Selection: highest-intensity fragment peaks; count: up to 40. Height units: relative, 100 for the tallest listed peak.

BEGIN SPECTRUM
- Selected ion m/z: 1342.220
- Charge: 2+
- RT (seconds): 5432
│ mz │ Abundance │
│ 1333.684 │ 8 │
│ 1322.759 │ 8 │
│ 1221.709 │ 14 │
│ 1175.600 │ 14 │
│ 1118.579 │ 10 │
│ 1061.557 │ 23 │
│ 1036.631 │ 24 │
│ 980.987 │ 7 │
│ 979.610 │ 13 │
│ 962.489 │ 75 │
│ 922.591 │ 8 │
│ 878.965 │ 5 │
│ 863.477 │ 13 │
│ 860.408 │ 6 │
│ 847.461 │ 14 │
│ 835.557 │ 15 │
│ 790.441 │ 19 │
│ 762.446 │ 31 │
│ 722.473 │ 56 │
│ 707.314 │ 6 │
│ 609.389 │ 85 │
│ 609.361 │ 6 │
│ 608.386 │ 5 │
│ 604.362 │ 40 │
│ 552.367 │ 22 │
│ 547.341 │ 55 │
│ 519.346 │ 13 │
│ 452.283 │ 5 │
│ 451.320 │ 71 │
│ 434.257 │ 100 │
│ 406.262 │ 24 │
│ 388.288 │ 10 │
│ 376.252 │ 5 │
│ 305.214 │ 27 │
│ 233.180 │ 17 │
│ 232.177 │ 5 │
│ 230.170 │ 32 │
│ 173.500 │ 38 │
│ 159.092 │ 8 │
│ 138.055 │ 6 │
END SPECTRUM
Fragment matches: 434.26 b1; 609.39 y3; 962.49 b6; 451.32 y1; 722.47 y4; 547.34 b2; 604.36 b3; 762.45 a4; 305.21 whole tag; 406.26 a1; 1036.63 y8; 1061.56 b7; 552.37 y2; 790.44 b4; 835.56 y5; 847.46 b5; 1221.71 y10; 1175.60 b9; 519.35 a2; 979.61 y7; 1118.58 b8; 1322.76 y11; 922.59 y6; 159.09 immonium W
Leading candidate: [TMTpro]-EIGWGDVGGWTGQGGSILGTK[TMTpro]
Assignment confidence: 99%
Not ruled out: none
Modified residues: a TMTpro tag on the N-terminus and a TMTpro tag on K21
Elemental formula: C108[13C]14H189N27[15N]4O36
Theoretical neutral mass: 2682.4263 Da
Share of listed intensity explained: 82%
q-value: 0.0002
Protein match: ATP-dependent 6-phosphofructokinase, platelet type (Pfkp, P47860)
Location: 460-480
Order not shown by the fragments: G12-Q13

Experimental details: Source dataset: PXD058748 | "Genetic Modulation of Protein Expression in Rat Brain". In terms of species, the sample is from Rattus norvegicus. Sample details: material: whole brain. Cleavage enzyme: trypsin. Recorded with HCD fragmentation (instrument: Orbitrap Fusion).